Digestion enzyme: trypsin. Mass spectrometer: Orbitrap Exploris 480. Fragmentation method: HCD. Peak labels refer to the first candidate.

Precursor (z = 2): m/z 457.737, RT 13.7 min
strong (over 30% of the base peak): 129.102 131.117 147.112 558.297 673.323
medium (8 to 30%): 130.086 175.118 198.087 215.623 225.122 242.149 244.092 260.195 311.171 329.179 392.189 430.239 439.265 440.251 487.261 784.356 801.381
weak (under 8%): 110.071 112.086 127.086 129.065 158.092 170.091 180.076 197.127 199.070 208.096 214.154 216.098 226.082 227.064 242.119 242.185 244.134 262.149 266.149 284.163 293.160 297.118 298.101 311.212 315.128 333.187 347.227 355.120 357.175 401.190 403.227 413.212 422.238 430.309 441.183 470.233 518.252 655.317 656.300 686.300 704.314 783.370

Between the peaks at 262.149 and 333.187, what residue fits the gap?
The gap equals 71.038 and corresponds to alanine (A), which has a residue mass of 71.037.

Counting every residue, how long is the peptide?
Residues: 9.

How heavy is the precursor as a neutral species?
(m/z − 1.00728) × 2 = 913.459 Da.

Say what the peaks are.
y(1) = 175.118 | y(2) = 262.149 | y(3) = 333.187 | y(4) = 430.239 | y(4) 2+ = 215.623 | y(5) = 487.261 | y(5) 2+ = 244.134 | y(6) = 558.297 | y(7) = 673.323 | y(8) = 801.381 | y(8) 2+ = 401.190 | b(2) = 242.149 | b(3) = 357.175 | y(1)-NH3 = 158.092 | y(4)-NH3 = 413.212 | y(5)-NH3 = 470.233 | y(7)-H2O = 655.317 | y(7)-NH3 = 656.300 | y(8)-H2O = 783.370 | y(8)-NH3 = 784.356 | y(8)-H2O 2+ = 392.189 | b(2)-NH3 = 225.122 | a(2) = 214.154 | a(3) = 329.179 | internal AG = 129.065 | internal QD-CO = 216.098 | internal QD = 244.092 | internal QDA = 315.128 | Imm-R-NH3 = 112.086

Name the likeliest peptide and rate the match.
IQDAGPASR [99%]

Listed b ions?
b2 and b3.

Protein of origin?
Zinc finger CCCH-type antiviral protein 1 (ZC3HAV1, Q7Z2W4), residues 462 to 470.

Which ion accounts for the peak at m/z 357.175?
Peak m/z 357.175 -> b(3): the first 3 residues (IQD), charge 1+.